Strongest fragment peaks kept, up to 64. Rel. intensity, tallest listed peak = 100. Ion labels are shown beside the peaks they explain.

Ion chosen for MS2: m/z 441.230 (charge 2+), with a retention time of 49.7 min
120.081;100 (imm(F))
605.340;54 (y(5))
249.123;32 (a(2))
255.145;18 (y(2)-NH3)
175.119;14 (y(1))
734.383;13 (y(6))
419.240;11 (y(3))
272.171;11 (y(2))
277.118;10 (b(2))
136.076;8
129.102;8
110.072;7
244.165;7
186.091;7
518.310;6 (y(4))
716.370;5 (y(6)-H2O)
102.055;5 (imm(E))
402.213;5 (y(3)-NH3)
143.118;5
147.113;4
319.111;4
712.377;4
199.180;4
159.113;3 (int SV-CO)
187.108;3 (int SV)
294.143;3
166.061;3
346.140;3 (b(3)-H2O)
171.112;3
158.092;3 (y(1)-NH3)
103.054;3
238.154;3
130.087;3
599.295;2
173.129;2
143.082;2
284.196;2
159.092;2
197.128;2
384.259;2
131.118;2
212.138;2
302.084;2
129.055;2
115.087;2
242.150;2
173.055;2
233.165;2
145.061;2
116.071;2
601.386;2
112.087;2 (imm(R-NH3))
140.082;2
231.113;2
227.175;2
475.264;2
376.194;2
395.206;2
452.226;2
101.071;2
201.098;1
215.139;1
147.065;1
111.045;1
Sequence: FESVFPR (secure)
Monoisotopic mass: 880.4443 Da | Explained intensity: 70% | Protein match: Dosage compensation regulator mle (mle, P24785) | Species: Drosophila melanogaster

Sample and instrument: The material is from Drosophila melanogaster. The proteins were cleaved with trypsin. Tandem mass spectra were obtained on Q Exactive by means of HCD fragmentation.